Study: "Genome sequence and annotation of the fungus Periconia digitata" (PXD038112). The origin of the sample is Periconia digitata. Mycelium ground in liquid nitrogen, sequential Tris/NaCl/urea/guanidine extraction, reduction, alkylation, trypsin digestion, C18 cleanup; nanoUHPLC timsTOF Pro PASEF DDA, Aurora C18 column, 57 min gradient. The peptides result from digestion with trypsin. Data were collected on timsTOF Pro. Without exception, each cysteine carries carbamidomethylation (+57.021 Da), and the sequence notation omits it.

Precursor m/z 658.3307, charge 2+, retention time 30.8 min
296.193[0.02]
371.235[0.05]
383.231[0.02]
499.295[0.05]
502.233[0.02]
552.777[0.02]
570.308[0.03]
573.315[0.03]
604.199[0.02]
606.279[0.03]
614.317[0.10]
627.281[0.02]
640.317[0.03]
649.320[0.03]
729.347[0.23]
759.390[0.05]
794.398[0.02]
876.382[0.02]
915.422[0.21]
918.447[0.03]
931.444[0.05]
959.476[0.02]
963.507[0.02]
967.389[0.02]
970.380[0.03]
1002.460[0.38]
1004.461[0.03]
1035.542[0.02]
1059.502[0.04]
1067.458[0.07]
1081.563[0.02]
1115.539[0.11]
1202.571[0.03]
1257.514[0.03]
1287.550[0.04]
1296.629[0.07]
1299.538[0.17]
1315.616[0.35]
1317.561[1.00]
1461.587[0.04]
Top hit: LSLSWDDGAPVR
Est. probability: 99%
Chemical formula: C58H90N16O19
Bonds covered: 8 of 11
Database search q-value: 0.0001
Source protein: DUF985 domain-containing protein (PDIGIT_LOCUS10738, A0A9W4XR52)
Protein positions: 75-86
Species: Periconia digitata
Annotated peaks: b3-H2O (296.193), y3 (371.235), b4-H2O (383.231), y5 (499.295), y6 (614.317), parent-H2O(2+) (649.320), y7 (729.347), y8 (915.422), y9 (1002.460), y10 (1115.539), y11 (1202.571)